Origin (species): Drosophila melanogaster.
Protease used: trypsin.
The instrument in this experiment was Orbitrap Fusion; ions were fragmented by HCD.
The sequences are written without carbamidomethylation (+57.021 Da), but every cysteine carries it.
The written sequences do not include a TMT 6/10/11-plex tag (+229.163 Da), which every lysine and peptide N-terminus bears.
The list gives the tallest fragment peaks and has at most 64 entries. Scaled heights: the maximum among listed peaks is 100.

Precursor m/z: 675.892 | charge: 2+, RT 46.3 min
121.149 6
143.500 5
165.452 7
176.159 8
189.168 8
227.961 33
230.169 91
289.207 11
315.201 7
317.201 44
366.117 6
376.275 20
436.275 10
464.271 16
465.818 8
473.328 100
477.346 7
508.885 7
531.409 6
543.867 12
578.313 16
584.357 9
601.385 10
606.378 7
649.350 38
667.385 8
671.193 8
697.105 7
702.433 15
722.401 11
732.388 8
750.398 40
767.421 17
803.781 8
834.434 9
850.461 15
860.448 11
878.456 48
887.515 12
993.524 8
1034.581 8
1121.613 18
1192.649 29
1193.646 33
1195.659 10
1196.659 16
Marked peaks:
| m/z | ion |
|---|---|
| 230.169 | tag ion |
| 289.207 | a1 |
| 317.201 | b1 |
| 376.275 | y1 |
| 436.275 | a2 |
| 464.271 | b2 |
| 473.328 | y2 |
| 578.313 | b4 |
| 584.357 | y3-NH3 |
| 601.385 | y3 |
| 649.350 | b5 |
| 667.385 | prec-NH3²⁺ |
| 702.433 | y4 |
| 722.401 | a6 |
| 732.388 | b6-H2O |
| 750.398 | b6 |
| 850.461 | a7 |
| 860.448 | b7-H2O |
| 878.456 | b7 |
| 887.515 | y7 |
| 1034.581 | y8 |
Proposed sequence: SFGGATQPK
Estimated confidence: firm
Elemental formula: C55[13C]8H101N13[15N]2O17; Calculated monoisotopic mass: 1349.7709 Da; Matched intensity: 65%; Bonds covered: 7 of 8; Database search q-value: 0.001; Protein match: E3 SUMO-protein ligase RanBP2 (Nup358, A0A0B4K7J2); Protein positions: 1841-1849; Species: Drosophila melanogaster; Neutral mass: 1349.769 Da; Order not shown by the fragments: none